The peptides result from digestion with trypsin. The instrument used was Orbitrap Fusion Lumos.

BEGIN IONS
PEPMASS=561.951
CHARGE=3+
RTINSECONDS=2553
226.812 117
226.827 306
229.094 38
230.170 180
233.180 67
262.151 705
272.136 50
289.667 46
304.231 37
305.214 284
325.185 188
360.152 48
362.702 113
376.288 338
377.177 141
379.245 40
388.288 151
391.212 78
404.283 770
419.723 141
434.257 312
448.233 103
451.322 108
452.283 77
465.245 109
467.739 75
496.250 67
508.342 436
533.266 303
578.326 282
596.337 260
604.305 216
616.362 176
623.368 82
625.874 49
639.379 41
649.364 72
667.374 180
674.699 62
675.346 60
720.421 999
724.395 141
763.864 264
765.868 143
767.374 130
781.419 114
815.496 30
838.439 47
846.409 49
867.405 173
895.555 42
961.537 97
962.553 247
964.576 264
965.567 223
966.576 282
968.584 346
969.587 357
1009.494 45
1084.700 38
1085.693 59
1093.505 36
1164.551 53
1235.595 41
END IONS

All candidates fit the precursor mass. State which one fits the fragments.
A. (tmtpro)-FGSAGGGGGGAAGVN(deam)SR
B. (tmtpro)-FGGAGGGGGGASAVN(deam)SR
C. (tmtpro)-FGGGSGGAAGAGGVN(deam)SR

Best fit: A
b and y ions matched to peaks: 13 for A, 3 for B and 4 for C.

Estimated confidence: 99%
Peaks accounted for: int(GGGG) = 229.094 | y2 = 262.151 | intact tag = 305.214 | y3-NH3 = 360.152 | y3 = 377.177 | b1 = 452.283 | y5 = 533.266 | b3-H2O = 578.326 | b3 = 596.337 | y6 = 604.305 | a4 = 639.379 | b4-H2O = 649.364 | b4 = 667.374 | y7 = 675.346 | b5 = 724.395 | b6 = 781.419 | b7 = 838.439 | y10 = 846.409 | b10 = 1009.494